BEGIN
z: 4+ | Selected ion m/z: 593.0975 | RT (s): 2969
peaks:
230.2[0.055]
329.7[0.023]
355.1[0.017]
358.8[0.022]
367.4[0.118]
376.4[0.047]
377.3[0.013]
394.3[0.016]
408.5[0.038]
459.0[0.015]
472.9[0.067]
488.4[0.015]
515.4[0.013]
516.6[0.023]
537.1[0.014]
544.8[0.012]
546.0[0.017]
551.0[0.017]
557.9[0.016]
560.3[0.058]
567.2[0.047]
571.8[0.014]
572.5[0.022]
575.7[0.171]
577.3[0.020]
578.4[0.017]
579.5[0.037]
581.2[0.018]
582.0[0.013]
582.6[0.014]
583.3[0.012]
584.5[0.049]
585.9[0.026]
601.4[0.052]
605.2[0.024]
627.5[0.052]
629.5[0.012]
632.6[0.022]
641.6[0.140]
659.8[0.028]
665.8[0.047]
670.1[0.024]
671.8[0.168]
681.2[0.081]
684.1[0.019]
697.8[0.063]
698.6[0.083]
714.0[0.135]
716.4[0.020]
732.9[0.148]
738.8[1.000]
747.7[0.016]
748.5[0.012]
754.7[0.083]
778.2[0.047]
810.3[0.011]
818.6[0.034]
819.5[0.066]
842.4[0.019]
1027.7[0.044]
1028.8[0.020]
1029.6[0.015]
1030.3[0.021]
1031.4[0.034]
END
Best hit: (+229.16)-VK(+229.16)EESSYILESNRK(+229.16) - confident
Modified residues: a TMT 6/10/11-plex tag on the N-terminus, a TMT 6/10/11-plex tag on K2 and a TMT 6/10/11-plex tag on K14 | Precursor mass error: +1.6 ppm | Backbone bonds with an ion: 8 of 13 | Source protein: Protein RUFY3 (RUFY3, Q7L099) | Position in protein: 316-329 | Taxon: Homo sapiens
Matched peaks:
- 376.4: y1
- 367.4: y4++
- 670.1: y9++
- 778.2: y11++
- 681.2: y13+++
- 408.5: b3++
- 472.9: b4++
- 641.6: b7++
- 754.7: b9++
- 377.3: y1 M+1

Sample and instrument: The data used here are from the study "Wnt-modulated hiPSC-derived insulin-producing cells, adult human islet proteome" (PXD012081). The sample was obtained from Homo sapiens. Sample details: run type: fraction series; material: hiPSC-derived pancreatic endocrine cells and adult pancreatic islets (mixed in TMT pool); extract: basic pH reversed-phase peptide fraction. Protein cleavage by trypsin. Fragmentation: CID; instrument: Orbitrap Fusion. Expect fragment mass errors of up to 0.5 m/z.